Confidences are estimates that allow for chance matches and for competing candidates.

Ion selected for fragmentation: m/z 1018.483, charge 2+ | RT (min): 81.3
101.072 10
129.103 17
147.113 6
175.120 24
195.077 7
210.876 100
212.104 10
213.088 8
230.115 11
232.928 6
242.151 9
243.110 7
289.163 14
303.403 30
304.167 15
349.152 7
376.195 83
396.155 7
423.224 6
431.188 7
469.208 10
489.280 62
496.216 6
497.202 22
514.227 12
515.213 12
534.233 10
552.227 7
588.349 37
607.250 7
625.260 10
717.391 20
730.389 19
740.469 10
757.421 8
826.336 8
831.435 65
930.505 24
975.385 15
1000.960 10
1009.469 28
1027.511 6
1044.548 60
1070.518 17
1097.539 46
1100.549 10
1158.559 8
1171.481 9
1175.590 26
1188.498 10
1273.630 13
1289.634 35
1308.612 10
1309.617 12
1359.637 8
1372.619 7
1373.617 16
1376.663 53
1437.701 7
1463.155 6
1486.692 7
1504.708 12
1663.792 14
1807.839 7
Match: QTGSGTQSNMNVNEVISNR
Match confidence: 0.99
Mods: none
Chemical formula: C79H134N28O33S
Intensity explained: 54%
Protein: fumarate hydratase (Fum1, Q8SXM1)
Protein positions: 127-145
Protein's organism: Drosophila melanogaster
Cleavage: one end was not made by the enzyme
Fragment ions: 101.072: a1; 175.120: y1; 212.104: b2-H2O; 213.088: b2-NH3; 230.115: b2; 289.163: y2; 376.195: y3; 431.188: b5; 489.280: y4; 514.227: b6-H2O; 515.213: b6-NH3; 588.349: y5; 717.391: y6; 831.435: y7; 930.505: y8; 975.385: b10-NH3; 1009.469: prec-H2O++; 1044.548: y9; 1158.559: y10-NH3; 1175.590: y10; 1188.498: b12-NH3; 1289.634: y11; 1359.637: y12-NH3; 1376.663: y12

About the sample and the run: The analysed material came from Drosophila melanogaster. Proteins were cut into peptides with trypsin. How were the ions fragmented? By HCD.